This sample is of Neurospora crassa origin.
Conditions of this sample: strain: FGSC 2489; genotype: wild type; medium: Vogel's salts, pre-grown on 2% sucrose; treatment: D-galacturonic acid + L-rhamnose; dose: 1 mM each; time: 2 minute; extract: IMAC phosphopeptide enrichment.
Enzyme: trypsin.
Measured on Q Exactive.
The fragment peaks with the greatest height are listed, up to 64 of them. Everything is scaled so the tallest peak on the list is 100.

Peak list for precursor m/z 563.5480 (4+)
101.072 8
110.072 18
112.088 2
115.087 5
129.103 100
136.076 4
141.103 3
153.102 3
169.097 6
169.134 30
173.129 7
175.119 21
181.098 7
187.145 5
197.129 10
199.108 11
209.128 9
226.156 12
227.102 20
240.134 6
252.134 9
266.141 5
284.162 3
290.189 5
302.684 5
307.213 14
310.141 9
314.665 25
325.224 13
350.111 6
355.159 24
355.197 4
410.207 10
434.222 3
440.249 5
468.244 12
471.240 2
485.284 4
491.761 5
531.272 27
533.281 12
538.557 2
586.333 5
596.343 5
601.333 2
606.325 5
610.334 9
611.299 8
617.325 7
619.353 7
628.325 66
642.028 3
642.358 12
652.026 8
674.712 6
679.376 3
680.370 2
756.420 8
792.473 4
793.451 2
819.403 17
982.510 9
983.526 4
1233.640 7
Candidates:
#1 KPVPEQLKPAT(+79.97)PEKPPMQR: 99%
Mods: phosphorylation on T11
Chemical formula: C97H164N27O30PS
Calculated monoisotopic mass: 2250.1596 Da
Matched intensity: 46%
Source protein: Morphogenesis protein (NCU07481, Q7SG59)
Position in protein: 836-854
Taxon: Neurospora crassa
Fragment ions: 175.119 y1 | 434.222 y3 | 531.272 y4 | 266.141 y4^2 | 628.325 y5 | 314.665 y5^2 | 756.420 y6 | 982.510 y8 | 491.761 y8^2 | 226.156 b2 | 325.224 b3 | 679.376 b6 | 792.473 b7 | 611.299 y5-17 | 533.281 y9-98^2 | 1233.640 y11-98 | 617.325 y11-98^2 | 209.128 b2-17 | 307.213 b3-18 | 350.111 internal PAT(+79.97) | 355.159 internal PEQ | 355.197 internal PEK | 468.244 internal PEQL | 596.343 internal PEQLK | 101.072 imm(Q) | 112.088 imm(R-17)